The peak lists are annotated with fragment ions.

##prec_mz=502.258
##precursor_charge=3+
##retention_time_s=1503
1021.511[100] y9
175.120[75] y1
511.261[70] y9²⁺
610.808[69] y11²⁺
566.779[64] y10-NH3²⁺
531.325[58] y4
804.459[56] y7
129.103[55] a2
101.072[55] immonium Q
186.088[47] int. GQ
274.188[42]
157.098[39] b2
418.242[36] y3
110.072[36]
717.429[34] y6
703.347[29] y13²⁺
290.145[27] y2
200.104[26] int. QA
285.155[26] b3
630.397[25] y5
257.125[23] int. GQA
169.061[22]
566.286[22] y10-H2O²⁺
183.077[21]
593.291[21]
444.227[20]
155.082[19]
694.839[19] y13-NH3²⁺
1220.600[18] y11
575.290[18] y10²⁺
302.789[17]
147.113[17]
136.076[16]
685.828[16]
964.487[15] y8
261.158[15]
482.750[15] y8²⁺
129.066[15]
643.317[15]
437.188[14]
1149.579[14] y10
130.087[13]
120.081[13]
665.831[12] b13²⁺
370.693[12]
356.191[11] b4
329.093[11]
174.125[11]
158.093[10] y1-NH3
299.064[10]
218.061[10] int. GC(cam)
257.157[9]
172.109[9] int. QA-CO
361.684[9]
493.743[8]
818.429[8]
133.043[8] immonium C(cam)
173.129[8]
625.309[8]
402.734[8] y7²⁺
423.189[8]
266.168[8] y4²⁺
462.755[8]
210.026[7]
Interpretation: VGQAQGC(cam)SSVLKDR
Match confidence: almost certain, 99%
Mods: carbamidomethylation on C7
Formula: C60H105N21O22S
Theoretical neutral mass: 1503.7464 Da
Backbone bonds with an ion: 13 of 13
Protein match: Syntaphilin (Snph, B5DF41)
Species: Rattus norvegicus
Order taken from the database: none

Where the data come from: Organisms in this study: Mus musculus and Rattus norvegicus. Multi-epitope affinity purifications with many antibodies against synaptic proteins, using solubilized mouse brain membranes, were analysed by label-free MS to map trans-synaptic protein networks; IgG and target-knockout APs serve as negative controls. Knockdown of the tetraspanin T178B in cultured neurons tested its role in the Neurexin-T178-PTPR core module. The protease here was trypsin. Note that fragmentation was by HCD.